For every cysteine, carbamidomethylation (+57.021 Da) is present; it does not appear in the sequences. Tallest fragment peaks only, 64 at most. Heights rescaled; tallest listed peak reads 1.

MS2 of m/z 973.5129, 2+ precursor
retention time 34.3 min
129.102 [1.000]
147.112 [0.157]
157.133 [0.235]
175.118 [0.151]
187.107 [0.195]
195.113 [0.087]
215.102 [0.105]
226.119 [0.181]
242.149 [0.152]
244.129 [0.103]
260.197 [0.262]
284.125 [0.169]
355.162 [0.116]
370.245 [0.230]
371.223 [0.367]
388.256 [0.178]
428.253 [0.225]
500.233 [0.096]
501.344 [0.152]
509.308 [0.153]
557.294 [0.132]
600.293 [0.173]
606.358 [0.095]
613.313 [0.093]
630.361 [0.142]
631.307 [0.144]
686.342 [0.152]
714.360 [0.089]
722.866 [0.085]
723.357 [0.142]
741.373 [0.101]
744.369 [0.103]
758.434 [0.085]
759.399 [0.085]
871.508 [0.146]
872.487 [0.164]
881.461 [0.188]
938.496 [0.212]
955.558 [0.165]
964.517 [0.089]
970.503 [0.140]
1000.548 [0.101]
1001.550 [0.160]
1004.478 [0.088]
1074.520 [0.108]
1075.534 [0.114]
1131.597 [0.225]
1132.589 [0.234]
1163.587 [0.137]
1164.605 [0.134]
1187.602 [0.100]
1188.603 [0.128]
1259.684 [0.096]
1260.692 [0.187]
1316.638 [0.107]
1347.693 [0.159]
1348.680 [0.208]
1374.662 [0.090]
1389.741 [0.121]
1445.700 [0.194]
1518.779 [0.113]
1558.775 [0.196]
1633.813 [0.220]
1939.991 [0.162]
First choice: ALKDEEKMELQ(deam)EIQLK
Confidence: good, 95%
Modifications: deamidation on Q11
Calculated monoisotopic mass: 1945.0078 Da
Precursor error: +1.8 ppm
Bonds covered: 14 of 15
Measured neutral mass: 1945.011 Da
Annotated peaks: [(147.112, "y1 +K"), (260.197, "y2 +L"), (388.256, "y3 +Q"), (501.344, "y4 +I"), (1001.550, "y8"), (1132.589, "y9 +M"), (1260.692, "y10 +K"), (1389.741, "y11 +E"), (1518.779, "y12 +E"), (1633.813, "y13 +D"), (881.461, "y14^2+ +K"), (428.253, "b4"), (557.294, "b5 +E"), (686.342, "b6 +E"), (1074.520, "b9 +KME"), (1187.602, "b10 +L"), (1316.638, "b11 +Q(deam)"), (1445.700, "b12 +E"), (723.357, "b12^2+"), (1558.775, "b13 +I"), (129.102, "y1-H2O"), (370.245, "y3-H2O"), (371.223, "y3-NH3"), (157.133, "a2"), (964.517, "prec-H2O^2+"), (1188.603, "b10 M+1")]

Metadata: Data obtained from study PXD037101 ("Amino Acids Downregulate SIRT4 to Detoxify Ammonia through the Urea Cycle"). The sample was prepared from Mus musculus. Recorded for this sample: material: liver; extract: carbamyl-lysine peptide immunoenrichment. The protein sample was treated with trypsin for digestion. Instrument used: Orbitrap Fusion Lumos. Fragmentation used: HCD.